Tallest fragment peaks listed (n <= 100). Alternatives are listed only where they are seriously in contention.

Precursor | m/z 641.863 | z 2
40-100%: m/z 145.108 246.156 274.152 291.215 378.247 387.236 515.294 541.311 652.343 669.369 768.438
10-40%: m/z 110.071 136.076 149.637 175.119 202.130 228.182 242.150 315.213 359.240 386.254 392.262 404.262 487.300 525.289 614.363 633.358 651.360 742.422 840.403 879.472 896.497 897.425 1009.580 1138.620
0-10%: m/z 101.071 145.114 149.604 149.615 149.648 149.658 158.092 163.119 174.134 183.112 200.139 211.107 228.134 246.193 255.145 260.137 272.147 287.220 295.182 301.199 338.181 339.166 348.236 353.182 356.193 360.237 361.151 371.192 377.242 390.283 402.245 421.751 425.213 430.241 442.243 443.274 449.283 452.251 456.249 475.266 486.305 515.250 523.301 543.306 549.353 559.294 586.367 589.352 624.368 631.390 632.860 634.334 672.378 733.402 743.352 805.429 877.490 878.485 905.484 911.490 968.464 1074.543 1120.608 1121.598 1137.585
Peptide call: [iTRAQ4plex]-ELQVQYSK[iTRAQ4plex]
ID confidence: 99%
Modified residues: an iTRAQ 4-plex tag on the N-terminus and an iTRAQ 4-plex tag on K8 | Formula: C52[13C]6H95N13[15N]2O17 | Monoisotopic mass: 1281.7172 Da | Matched intensity: 68% | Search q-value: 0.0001 | Protein's organism: Mus musculus | Observed mass: 1281.711 Da | Order taken from the database: none
Explained peaks: 101.071: imm Q, 136.076: imm Y, 145.108: intact tag, 200.139: int. QV-CO, 228.134: int. QV, 242.150: int. LQ, 246.156: a1, 274.152: b1, 291.215: y1, 356.193: int. QVQ, 359.240: a2, 360.237: y2-H2O, 378.247: y2, 387.236: b2, 487.300: a3, 515.294: b3, 523.301: y3-H2O, 541.311: y3, 586.367: a4, 614.363: b4, 632.860: p-H2O^2, 633.358: p-NH3^2, 651.360: y4-H2O, 652.343: y4-NH3, 669.369: y4, 742.422: b5, 768.438: y5, 877.490: a6, 878.485: y6-H2O, 879.472: y6-NH3, 896.497: y6, 905.484: b6, 1009.580: y7

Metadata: The sample originates from Mus musculus. The sample: material: sperm; itraq mix: Cmtm4 knockout and wild type. The protease here was trypsin. Measurements were performed with Q Exactive as the instrument.